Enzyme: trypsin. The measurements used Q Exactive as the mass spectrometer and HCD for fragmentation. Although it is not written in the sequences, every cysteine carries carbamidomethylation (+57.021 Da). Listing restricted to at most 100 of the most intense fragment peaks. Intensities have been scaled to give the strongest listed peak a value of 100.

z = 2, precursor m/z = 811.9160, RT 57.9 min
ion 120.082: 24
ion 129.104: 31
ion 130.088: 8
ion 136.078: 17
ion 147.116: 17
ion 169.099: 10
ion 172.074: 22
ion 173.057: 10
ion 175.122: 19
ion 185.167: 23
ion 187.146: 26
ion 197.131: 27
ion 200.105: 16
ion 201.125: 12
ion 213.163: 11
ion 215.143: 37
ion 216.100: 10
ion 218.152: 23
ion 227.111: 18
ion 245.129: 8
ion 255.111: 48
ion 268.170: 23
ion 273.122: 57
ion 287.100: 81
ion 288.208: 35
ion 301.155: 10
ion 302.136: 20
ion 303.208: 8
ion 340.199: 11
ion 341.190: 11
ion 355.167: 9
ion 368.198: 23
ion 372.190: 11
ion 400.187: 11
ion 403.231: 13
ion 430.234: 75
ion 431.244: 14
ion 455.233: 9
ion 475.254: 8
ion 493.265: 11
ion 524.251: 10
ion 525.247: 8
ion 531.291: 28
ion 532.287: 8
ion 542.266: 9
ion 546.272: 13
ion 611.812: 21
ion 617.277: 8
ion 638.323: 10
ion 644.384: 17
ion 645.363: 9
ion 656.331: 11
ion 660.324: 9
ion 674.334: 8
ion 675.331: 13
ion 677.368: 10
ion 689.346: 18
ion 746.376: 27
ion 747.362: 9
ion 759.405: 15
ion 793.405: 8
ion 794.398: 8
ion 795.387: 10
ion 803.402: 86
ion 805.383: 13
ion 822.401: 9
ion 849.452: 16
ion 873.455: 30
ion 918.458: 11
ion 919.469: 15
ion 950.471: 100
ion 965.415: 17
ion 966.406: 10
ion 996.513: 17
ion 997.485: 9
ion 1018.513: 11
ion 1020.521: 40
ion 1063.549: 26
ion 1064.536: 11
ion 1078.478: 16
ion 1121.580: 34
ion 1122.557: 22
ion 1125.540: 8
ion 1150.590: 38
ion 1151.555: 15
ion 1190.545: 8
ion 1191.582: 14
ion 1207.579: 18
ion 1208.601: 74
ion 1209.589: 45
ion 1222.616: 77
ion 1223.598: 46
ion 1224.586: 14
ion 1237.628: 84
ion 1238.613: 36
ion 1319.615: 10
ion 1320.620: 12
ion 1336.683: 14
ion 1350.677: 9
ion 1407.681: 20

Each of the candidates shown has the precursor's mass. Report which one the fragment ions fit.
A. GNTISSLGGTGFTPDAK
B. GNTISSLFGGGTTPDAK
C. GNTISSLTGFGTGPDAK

Answer: B
The counts of b and y ions that match are 9 for A, 12 for B and 9 for C.

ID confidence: 99%
Peak identities:
ion	m/z
Imm-F	120.082
y1-H2O	129.104
y1-NH3	130.088
y1	147.116
b2	172.074
y2-NH3	201.125
int GGT	216.100
y2	218.152
a3	245.129
b3-H2O	255.111
b3	273.122
b4-H2O	368.198
y4	430.234
b5-H2O	455.233
y5	531.291
y11++	532.287
b6-H2O	542.266
b7-NH3	656.331
y7	689.346
y8	746.376
y9	803.402
y10	950.471
y11	1063.549
y12	1150.590
y13	1237.628
y14	1350.677